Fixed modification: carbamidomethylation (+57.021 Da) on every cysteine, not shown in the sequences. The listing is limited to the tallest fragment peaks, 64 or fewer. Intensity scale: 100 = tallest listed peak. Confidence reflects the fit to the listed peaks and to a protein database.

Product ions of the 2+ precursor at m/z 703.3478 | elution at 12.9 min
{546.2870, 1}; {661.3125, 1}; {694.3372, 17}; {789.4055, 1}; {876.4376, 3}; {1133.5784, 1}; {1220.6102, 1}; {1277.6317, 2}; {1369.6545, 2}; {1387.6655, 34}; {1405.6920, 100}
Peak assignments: 546.2870 y4; 661.3125 y5; 694.3372 precursor-H2O++; 789.4055 y6; 876.4376 y7; 1133.5784 y10; 1220.6102 y11; 1277.6317 y12; 1405.6920 precursor
Possible identities:
  QGSSGLSKDEIER, near certain, 99%
Modifications: none | Precursor mass error: -2.4 ppm | Share of listed intensity explained: 78% | Cleavages seen: 7 of 12 | From protein: Chaperone protein DnaK (dnaK, B2UKV6) | Position in protein: 499-511

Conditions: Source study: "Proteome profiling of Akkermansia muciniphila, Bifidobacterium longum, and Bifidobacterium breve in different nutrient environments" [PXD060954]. Biological source: Akkermansia muciniphila ATCC BAA-835. The sample: strain: ATCC BAA-835; treatment: monoculture; medium: BHI base medium; material: cell pellet; time: 24 h. The protease here was trypsin. Mass spectrometer used: timsTOF Pro.